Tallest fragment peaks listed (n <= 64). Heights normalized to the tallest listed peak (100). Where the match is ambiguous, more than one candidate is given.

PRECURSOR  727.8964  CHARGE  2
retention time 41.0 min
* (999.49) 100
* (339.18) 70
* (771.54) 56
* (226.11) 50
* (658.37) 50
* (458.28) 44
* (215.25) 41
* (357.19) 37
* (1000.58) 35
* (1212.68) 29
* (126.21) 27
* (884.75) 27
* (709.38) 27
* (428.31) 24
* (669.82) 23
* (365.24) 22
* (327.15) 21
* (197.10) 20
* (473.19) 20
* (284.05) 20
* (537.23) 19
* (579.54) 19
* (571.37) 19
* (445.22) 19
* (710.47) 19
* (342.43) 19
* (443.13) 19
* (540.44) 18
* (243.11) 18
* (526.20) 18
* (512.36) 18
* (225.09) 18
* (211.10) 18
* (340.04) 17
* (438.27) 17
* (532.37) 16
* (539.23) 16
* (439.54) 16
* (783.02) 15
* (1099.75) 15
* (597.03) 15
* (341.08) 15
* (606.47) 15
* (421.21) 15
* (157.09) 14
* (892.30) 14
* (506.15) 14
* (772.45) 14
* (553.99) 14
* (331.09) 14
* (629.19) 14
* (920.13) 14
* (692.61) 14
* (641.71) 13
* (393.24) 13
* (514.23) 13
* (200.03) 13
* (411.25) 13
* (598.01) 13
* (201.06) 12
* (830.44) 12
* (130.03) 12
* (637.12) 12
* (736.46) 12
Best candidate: ELNVDLLSLSSHK (confidence 99%)
Modifications: none
Elemental formula: C63H107N17O22
Monoisotopic mass: 1453.7777 Da
Mass error: +0.4 ppm
Intensity explained: 44%
Bond coverage: 7 of 12
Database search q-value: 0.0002
Neutral mass: 1453.778 Da
Residues whose order the peaks leave open: E1-L2, D5-L6, S8-L9, H12-K13
Fragment matches: y9 at 999.49; b3-H2O at 339.18; y7 at 771.54; y6 at 658.37; y4 at 458.28; a2 at 215.25; b3 at 357.19; y9 isotope at 1000.58; y11 at 1212.68; y8 or b8 at 884.75; a4 at 428.31; y2 at 284.05; y5 or b5 at 571.37; b2 at 243.11; b2-H2O at 225.09; b4-H2O at 438.27; y7 isotope at 772.45

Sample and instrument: Conditions of this sample: organism: Ruminiclostridium cellulolyticum + Desulfovibrio vulgaris + Methanospirillum hungatei + Methanosaeta concilii; strain: H10 + Hildenborough + JF-1 + GP6; material: cells (quad-culture cell pellet); medium: modified VM medium with 10 g/L cellulose. The proteins were cleaved with trypsin. Mass spectrometer: LTQ Orbitrap Elite. Fragmentation method: HCD. Low-resolution MS/MS; allow 0.5 m/z on fragment masses.